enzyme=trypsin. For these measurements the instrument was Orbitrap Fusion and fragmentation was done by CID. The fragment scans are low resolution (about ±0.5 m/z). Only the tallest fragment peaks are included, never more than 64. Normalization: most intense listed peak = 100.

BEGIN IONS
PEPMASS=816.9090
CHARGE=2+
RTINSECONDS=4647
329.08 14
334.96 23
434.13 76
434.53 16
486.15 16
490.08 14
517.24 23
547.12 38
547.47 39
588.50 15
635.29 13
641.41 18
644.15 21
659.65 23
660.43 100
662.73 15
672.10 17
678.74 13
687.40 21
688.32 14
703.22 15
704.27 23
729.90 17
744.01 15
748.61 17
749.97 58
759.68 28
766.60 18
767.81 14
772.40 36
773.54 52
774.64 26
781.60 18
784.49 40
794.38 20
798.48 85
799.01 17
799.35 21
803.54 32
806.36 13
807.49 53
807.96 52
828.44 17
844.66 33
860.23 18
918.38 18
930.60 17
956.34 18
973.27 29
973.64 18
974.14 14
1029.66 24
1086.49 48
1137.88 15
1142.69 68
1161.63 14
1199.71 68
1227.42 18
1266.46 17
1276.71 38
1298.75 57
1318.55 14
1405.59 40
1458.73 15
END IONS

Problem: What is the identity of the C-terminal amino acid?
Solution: That is arginine (R).

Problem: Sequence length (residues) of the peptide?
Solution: Residues: 14.

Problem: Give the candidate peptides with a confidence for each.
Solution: VQESC[Carbamidomethyl]GQAILLVC[Carbamidomethyl]R (almost certain, 99%)

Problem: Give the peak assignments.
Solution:
mz,ion
434.13,y_3
547.47,y_4
660.43,y_5
773.54,y_6
844.66,y_7
1029.66,y_9
1276.71,y_11
1405.59,y_12
860.23,b_8
973.64,b_9
1086.49,b_10
1199.71,b_11
1298.75,b_12
1458.73,b_13
644.15,b_6-17
956.34,b_9-17
329.08,a_3
807.49,p-18^2
774.64,y_6+i

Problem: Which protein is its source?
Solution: PH domain-containing protein (AB1Y20_012055, A0AB34IN20), residues 680 to 693.